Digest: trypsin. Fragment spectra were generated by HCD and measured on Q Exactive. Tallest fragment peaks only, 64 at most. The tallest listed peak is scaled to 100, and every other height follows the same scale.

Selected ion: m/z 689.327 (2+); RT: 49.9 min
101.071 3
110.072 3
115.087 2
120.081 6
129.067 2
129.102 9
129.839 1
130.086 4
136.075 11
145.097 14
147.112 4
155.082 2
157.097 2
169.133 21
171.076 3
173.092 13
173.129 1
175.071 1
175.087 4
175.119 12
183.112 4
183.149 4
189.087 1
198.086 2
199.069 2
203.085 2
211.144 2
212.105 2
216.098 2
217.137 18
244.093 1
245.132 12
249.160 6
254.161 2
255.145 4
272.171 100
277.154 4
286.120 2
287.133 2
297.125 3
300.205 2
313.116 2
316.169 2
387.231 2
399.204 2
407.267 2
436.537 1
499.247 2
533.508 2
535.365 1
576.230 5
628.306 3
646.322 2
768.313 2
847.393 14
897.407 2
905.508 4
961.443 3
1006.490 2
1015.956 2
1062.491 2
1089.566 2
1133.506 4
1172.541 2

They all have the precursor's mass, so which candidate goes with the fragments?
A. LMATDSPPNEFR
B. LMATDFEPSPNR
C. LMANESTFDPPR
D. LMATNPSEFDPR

It's D: LMATNPSEFDPR. Matched b and y fragment ions: 6 for A, 6 for B, 6 for C and 9 for D.

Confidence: high, 99%
Identified fragments: F immonium 120.081, internal AT-28 145.097, internal AT-18 155.082, internal AT 173.092, y1 175.119, internal TN-18 198.086, internal MA 203.085, internal NP 212.105, internal TN 216.098, a2 217.137, b2 245.132, y2-18 254.161, y2-17 255.145, y2 272.171, internal ATN 287.133, b3 316.169, b4-18 399.204, internal PSEFD 576.230, b6 628.306, y7 847.393, y8 961.443, y9 1062.491, y10 1133.506